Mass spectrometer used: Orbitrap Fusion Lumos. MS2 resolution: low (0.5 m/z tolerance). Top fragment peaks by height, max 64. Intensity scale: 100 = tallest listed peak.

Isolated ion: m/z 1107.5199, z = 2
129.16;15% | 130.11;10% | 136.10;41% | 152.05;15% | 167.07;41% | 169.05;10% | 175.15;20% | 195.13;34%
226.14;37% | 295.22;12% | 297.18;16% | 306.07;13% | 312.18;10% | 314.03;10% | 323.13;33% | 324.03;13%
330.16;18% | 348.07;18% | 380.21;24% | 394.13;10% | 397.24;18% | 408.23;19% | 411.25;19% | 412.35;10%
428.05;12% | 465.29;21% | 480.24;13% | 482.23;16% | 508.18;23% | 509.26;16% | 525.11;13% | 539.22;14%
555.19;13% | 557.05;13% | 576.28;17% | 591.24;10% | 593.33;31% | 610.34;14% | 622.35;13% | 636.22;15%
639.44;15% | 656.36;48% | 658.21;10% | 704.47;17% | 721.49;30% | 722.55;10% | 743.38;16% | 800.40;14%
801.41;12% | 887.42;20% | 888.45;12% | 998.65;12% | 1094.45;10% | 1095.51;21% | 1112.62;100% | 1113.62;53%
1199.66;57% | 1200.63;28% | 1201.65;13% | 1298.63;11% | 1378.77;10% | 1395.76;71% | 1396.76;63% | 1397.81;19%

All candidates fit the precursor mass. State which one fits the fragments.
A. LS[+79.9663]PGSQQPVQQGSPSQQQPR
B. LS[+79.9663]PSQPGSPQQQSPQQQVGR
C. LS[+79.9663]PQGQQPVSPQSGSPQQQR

Answer: C

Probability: 0.99
Assigned peaks: 175.15 [y1], 408.23 [b4-H3PO4], 465.29 [b5-H3PO4], 557.05 [y10^2], 593.33 [b6-H3PO4], 639.44 [y5-NH3], 656.36 [y5], 721.49 [b7-H3PO4], 722.55 [b7-H3PO4 isotope], 743.38 [y6], 800.40 [y7], 887.42 [y8], 1112.62 [y10], 1113.62 [y10 isotope], 1199.66 [y11], 1200.63 [y11 isotope], 1298.63 [y12], 1395.76 [y13], 1396.76 [y13 isotope]